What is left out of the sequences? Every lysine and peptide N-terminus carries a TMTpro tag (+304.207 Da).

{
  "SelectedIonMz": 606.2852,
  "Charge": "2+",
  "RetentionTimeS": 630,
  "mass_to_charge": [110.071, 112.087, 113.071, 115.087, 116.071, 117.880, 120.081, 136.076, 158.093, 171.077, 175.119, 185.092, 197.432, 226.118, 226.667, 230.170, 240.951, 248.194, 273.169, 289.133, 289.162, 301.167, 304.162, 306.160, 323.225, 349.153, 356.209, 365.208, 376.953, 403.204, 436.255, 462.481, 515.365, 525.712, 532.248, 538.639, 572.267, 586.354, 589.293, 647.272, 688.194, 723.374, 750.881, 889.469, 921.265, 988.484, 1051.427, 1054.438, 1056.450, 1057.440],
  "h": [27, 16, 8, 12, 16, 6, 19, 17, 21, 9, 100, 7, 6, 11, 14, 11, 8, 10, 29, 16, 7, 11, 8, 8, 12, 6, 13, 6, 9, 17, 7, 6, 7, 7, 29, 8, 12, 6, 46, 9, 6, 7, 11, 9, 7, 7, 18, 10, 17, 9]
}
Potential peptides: {"MEDENNR": 0.99}
Mods: only the fixed ones
Chemical formula: C41[13C]7H79N13[15N]2O19S
Theoretical neutral mass: 1210.5573 Da
Intensity explained: 30%
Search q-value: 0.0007
From protein: Protein HEXIM1 (HEXIM1, O94992)
Location: 301-307
Species: Homo sapiens
Precursor neutral mass: 1210.556 Da
Residues whose order the peaks leave open: none
Labelled peaks: 175.12 = y1 | 289.16 = y2 | 403.20 = y3 | 532.25 = y4 | 647.27 = y5 | 436.26 = b1 | 158.09 = y1-NH3 | 112.09 = immonium R-NH3

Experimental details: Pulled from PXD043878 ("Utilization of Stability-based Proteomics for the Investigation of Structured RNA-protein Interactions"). The sample is from Homo sapiens. Conditions of this sample: strain: LNCaP; material: nuclear lysate. Digestion enzyme: trypsin. Recorded with HCD fragmentation (instrument: Orbitrap Exploris 480).